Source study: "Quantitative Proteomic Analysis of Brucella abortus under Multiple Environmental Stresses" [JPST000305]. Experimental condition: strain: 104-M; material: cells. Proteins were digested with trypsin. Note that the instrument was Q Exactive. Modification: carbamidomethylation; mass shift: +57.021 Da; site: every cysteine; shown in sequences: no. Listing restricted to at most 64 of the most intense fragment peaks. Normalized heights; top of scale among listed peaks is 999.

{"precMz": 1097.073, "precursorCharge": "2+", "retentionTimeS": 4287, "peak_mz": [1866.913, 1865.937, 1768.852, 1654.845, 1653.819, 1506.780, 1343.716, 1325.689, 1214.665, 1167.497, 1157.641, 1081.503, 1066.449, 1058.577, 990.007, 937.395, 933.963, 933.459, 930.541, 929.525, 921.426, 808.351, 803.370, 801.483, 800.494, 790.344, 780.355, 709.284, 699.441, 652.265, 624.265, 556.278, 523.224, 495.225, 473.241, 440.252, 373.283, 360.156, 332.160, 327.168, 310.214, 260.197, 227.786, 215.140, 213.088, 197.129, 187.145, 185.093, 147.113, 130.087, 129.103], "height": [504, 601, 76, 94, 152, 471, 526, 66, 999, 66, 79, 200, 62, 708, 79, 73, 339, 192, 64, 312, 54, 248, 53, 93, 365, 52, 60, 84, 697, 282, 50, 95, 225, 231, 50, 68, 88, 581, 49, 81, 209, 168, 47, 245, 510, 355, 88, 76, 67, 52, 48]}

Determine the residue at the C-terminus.
Lysine (K).

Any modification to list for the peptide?
No, there is none to report.

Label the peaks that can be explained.
y1 = 147.11, y2 = 260.20, y3 = 373.28, y6 = 699.44, y7 = 800.49, y8 = 929.53, y9 = 1058.58, y10 = 1157.64, y11 = 1214.67, y12 = 1343.72, y13 = 1506.78, y14 = 1653.82, y15 = 1768.85, y16 = 1865.94, y16^2 = 933.46, y17^2 = 990.01, b2 = 215.14, y1-18 = 129.10, y1-17 = 130.09, y12-18 = 1325.69, b2-18 = 197.13, b3-18 = 310.21, a2 = 187.15, int(PD-28) = 185.09, int(PD) = 213.09, int(PTQ) = 327.17, int(PDF) = 360.16, int(PTQI) = 440.25, int(IPDF) = 473.24, int(PDFY) = 523.22, int(PDFYE) = 652.27, int(PDFYEG) = 709.28, y16^2+i = 933.96

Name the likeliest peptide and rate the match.
ITIPDFYEGVEETPTQILK
Reliability: 99%
Other candidates: none close

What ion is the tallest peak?
Ion: y11. m/z: 1214.665. Corresponds to the last 11 residues (GVEETPTQILK), charge 1+.

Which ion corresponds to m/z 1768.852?
That's y15 at m/z 1768.852, in other words the last 15 residues (DFYEGVEETPTQILK), charge 1+.

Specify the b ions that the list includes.
b2.